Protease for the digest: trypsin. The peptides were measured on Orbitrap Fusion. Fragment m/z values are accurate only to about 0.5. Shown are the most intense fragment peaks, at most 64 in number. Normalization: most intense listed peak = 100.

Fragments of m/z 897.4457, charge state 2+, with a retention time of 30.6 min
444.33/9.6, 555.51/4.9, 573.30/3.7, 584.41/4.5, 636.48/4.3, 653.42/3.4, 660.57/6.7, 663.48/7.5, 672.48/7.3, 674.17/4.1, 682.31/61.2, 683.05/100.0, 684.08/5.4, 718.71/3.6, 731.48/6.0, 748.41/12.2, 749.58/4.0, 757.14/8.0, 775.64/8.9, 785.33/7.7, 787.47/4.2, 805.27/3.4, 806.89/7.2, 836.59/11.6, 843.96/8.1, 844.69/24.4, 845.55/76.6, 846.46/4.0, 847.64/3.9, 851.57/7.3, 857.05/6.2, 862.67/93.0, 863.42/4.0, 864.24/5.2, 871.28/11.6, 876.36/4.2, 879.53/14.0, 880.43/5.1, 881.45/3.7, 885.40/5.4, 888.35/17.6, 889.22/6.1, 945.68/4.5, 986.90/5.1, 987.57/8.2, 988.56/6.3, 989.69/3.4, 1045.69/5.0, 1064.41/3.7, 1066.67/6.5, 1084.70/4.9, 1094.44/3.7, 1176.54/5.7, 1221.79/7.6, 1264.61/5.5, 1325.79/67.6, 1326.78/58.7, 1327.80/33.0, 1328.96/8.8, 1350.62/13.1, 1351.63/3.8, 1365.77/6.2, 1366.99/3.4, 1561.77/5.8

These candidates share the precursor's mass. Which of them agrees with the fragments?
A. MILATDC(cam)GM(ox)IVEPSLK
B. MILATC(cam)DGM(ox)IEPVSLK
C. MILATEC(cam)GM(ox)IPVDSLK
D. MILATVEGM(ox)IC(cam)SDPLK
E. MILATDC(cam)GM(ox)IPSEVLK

A.

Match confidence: 0.99
Matched peaks:
444.33: y4
555.51: y5-H2O
573.30: y5
672.48: y6
775.64: y14^2
787.47: b7-H2O
805.27: b7
862.67: b8
888.35: p-H2O^2
1221.79: b11
1264.61: y11
1350.62: b12
1351.63: b12 13C
1365.77: y12